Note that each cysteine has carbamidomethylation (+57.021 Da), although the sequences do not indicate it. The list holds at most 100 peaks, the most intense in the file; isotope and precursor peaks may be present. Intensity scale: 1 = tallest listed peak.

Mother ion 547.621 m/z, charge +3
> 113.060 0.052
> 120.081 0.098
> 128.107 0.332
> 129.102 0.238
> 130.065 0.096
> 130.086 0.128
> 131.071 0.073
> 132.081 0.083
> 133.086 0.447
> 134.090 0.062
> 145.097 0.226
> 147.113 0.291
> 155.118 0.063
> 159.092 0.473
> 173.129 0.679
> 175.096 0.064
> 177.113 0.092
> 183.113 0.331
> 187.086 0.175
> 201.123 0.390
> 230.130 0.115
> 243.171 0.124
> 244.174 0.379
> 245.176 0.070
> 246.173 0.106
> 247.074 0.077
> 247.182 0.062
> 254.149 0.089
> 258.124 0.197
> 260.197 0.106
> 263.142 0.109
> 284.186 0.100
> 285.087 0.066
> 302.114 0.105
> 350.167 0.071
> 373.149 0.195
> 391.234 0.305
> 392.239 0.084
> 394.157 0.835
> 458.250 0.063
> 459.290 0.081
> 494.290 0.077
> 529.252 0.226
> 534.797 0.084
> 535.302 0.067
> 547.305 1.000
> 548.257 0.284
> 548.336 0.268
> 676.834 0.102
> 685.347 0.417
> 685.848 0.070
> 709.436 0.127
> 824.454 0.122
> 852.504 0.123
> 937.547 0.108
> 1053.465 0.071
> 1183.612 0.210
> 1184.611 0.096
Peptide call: VTAWDMLDHLAQLK
Conf.: 0.99
Formula: C74H117N19O21S | Explained intensity: 44% | Bonds covered: 9 of 13 | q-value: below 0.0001 | Neutral mass: 1639.841 Da | Order not shown by the fragments: V1-T2, L7-D8, H9-L10, A11-Q12
Ion assignments: 147.113: y1, 260.197: y2, 459.290: y4, 709.436: y6, 937.547: y8, 534.797: y9++, 1183.612: y10, 685.347: y11++, 201.123: b2, 129.102: y1-H2O, 130.086: y1-NH3, 243.171: y2-NH3, 676.834: y11-NH3++, 183.113: b2-H2O, 254.149: b3-H2O, 173.129: a2, 230.130: AW-CO internal, 247.074: DM internal, 258.124: AW internal, 302.114: WD internal, 373.149: AWD internal, 159.092: immonium W, 535.302: y9++ isotope, 685.848: y11++ isotope, 1184.611: y10 isotope

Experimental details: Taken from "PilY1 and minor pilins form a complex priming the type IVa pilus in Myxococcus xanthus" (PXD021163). The sample comes from Myxococcus xanthus DK 1622. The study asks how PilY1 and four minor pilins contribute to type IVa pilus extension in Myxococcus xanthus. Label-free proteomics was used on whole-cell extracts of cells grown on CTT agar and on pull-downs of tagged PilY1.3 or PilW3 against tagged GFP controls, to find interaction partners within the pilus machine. Sample conditions: strain: DK1622 derivative. Enzyme: trypsin. Instrument = Q Exactive.